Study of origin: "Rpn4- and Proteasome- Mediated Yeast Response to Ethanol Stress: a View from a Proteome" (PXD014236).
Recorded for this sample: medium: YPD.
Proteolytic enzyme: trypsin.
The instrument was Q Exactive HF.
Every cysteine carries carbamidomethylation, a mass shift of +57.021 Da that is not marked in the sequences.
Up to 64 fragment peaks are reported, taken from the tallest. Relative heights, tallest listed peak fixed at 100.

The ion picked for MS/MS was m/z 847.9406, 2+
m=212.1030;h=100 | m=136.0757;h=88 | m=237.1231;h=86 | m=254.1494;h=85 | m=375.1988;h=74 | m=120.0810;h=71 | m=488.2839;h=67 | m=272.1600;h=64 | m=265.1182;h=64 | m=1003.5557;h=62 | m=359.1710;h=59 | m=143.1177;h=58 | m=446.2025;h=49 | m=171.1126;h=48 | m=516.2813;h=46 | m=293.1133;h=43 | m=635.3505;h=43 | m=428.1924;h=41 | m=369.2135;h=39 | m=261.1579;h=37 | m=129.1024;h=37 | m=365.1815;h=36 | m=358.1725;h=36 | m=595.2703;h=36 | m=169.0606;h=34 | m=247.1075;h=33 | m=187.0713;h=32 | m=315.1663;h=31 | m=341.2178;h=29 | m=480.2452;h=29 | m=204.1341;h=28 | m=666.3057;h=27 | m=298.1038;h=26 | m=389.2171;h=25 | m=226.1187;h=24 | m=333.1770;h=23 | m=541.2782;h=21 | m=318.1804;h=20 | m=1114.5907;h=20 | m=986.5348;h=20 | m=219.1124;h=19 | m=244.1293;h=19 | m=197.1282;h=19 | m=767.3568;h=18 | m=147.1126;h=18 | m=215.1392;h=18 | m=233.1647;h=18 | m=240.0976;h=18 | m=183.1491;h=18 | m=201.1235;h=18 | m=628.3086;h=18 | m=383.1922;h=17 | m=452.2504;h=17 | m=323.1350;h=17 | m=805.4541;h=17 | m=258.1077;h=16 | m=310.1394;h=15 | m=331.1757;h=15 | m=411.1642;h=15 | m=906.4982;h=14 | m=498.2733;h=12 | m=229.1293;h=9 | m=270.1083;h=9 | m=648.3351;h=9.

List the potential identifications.
GLTYEQPTGLFINNK (prob. 99%)

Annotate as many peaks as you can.
  120.08 immonium F
  129.10 y1-H2O
  136.08 immonium Y
  143.12 a2
  147.11 y1
  171.11 b2
  244.13 y2-NH3
  254.15 b3-H2O
  261.16 y2
  272.16 b3
  318.18 internal GLF
  358.17 y3-NH3
  369.21 internal PTGL
  375.20 y3
  488.28 y4
  516.28 internal PTGLF
  635.35 y5
  805.45 y7
  906.50 y8
  986.53 y9-NH3
  1003.56 y9
  1114.59 y10-NH3

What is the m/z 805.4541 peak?
Identity of m/z 805.4541: y7 - the last 7 residues (GLFINNK), charge 1+.